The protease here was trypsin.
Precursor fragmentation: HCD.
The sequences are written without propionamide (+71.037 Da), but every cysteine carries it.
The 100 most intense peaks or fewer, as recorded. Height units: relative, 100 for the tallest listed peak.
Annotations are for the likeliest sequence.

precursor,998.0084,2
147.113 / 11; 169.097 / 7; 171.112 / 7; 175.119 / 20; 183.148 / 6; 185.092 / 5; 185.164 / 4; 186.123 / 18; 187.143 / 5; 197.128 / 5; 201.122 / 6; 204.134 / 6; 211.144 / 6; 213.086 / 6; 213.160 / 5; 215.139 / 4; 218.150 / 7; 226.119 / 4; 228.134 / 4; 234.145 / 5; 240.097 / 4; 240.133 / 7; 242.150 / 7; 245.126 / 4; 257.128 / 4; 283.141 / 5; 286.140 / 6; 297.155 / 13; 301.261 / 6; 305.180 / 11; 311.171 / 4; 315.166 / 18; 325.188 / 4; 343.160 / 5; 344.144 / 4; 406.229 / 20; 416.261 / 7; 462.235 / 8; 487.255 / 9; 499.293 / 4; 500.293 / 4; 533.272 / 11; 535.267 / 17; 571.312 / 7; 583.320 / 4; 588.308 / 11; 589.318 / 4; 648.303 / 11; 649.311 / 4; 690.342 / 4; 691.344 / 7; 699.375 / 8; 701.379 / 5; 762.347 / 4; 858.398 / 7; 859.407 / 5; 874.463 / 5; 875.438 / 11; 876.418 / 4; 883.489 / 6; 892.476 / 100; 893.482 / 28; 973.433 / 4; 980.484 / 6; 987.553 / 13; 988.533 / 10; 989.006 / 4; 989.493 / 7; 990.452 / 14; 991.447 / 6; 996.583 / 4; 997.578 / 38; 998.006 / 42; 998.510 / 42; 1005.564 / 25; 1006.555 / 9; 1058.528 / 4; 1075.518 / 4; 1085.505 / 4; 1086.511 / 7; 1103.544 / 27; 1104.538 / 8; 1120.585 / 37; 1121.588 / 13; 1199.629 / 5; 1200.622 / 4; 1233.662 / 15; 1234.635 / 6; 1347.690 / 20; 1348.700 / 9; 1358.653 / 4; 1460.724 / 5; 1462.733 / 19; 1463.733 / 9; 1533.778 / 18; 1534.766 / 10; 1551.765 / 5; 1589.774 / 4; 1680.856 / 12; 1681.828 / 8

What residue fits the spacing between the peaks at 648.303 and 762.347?
The observed gap, 114.044, agrees with the residue mass of asparagine (N), 114.043.

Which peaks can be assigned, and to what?
147.113 [y1]; 218.150 [y2]; 305.180 [y3]; 406.229 [y4]; 535.267 [y5]; 892.476 [y8]; 1005.564 [y9]; 1120.585 [y10]; 1233.662 [y11]; 1347.690 [y12]; 1462.733 [y13]; 1533.778 [y14]; 1680.856 [y15]; 186.123 [b2]; 315.166 [b3]; 462.235 [b4]; 533.272 [b5]; 648.303 [b6]; 762.347 [b7]; 875.438 [b8]; 990.452 [b9]; 1103.544 [b10]; 1460.724 [b13]; 1589.774 [b14]; 201.122 [y2-NH3]; 874.463 [y8-H2O]; 987.553 [y9-H2O]; 988.533 [y9-NH3]; 169.097 [b2-NH3]; 297.155 [b3-H2O]; 858.398 [b8-NH3]; 973.433 [b9-NH3]; 1085.505 [b10-H2O]; 1086.511 [b10-NH3]; 989.006 [p-H2O++]; 989.493 [p-NH3++]; 998.006 [p++]; 183.148 [internal-IP-CO]; 211.144 [internal-IP]; 228.134 [internal-NL]; 245.126 [internal-PF]; 343.160 [internal-DNL]; 487.255 [internal-PFLE]; 649.311 [b6 13C]; 859.407 [b8-NH3 13C]; 893.482 [y8 13C]; 991.447 [b9 13C]; 998.510 [p++ 13C]; 1104.538 [b10 13C]; 1121.588 [y10 13C]; 1348.700 [y12 13C]; 1463.733 [y13 13C]

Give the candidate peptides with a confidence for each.
GKEFADNLDIPFLETSAK (confidence 0.99)

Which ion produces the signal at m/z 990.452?
Peak m/z 990.452 -> b9: the first 9 residues (GKEFADNLD), charge 1+.